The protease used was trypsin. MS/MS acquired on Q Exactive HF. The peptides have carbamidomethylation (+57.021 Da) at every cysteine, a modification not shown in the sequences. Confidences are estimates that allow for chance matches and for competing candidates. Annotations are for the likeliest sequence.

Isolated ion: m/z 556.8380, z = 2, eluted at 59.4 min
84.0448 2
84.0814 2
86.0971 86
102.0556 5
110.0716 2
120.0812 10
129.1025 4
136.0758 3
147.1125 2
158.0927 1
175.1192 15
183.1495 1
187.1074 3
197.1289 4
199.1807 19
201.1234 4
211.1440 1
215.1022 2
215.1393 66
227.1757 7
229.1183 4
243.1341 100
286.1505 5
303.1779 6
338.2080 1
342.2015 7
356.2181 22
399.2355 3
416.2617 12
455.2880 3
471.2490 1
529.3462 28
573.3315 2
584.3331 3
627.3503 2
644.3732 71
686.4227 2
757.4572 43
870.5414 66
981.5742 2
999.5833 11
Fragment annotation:
84.0448	immonium E-H2O
86.0971	immonium L/I
102.0556	immonium E
158.0927	y1-NH3
175.1192	y1
199.1807	internal LI-CO
201.1234	internal ID-CO
215.1393	a2
227.1757	internal LI
229.1183	internal ID
243.1341	b2
286.1505	y2-NH3
303.1779	y2
338.2080	b3-H2O
342.2015	internal LID
356.2181	b3
399.2355	y3-NH3
416.2617	y3
455.2880	internal LIDI
471.2490	internal ELID
529.3462	y4
584.3331	b5
627.3503	y5-NH3
644.3732	y5
757.4572	y6
870.5414	y7
981.5742	y8-H2O
999.5833	y8
Suggested sequence: LELIDIIQR
Match confidence: tentative
Close rivals: LEIIDLLQR (tentative)